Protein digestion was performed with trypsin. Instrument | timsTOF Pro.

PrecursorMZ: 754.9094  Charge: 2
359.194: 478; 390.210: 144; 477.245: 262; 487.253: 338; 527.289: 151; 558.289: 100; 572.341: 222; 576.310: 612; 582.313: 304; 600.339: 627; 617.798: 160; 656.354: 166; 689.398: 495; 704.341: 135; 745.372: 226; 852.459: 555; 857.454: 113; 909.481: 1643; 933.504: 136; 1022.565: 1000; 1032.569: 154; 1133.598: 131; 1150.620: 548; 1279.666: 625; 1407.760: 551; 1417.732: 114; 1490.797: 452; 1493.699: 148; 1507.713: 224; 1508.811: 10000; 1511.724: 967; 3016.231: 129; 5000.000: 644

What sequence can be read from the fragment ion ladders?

Precursor m/z = 754.9094, charge = 2+, neutral mass = 1507.804 Da.

The y ladder begins at 19.018 (water plus a proton) and is read from the C-terminus:
y(n) 390.210: +371.192 = an unassigned stretch
y(n) 477.245: +87.035 = S
y(n) 576.310: +99.065 = V
y(n) 689.398: +113.088 = L/I
y(n) 852.459: +163.061 = Y
y(n) 909.481: +57.022 = G
y(n) 1022.565: +113.084 = L/I
y(n) 1150.620: +128.055 = Q
y(n) 1279.666: +129.046 = E
y(n) 1407.760: +128.094 = K
From: last y ion; to: whole peptide (MH+); difference: 101.05 = T

The b ions, taken from the N-terminus, build up from a proton (1.007):
b(n) 359.194: +358.187 = an unassigned stretch
b(n) 487.253: +128.059 = Q
b(n) 600.339: +113.086 = L/I
b(n) 933.504: +333.165 = a gap consistent with F + W
b(n) 1032.569: +99.065 = V

The steps fix TKEQLGYLVS[371.192 Da], where a mass stands for residues that they leave open. Each L may be isoleucine.

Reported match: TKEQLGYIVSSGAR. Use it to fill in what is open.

Gap 371.192 -> SGAR (371.192)
The peptide's calculated mass is 1507.799 Da.

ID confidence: very strong, 99%
Annotated peaks:
1508.811 precursor
909.481 y9
1022.565 y10
600.339 b5
1279.666 y12
576.310 y6
852.459 y8
1407.760 y13
1150.620 y11
689.398 y7
359.194 b3
487.253 b4
477.245 y5
572.341 a5
1032.569 b9
390.210 y4
933.504 b8
1133.598 y11-NH3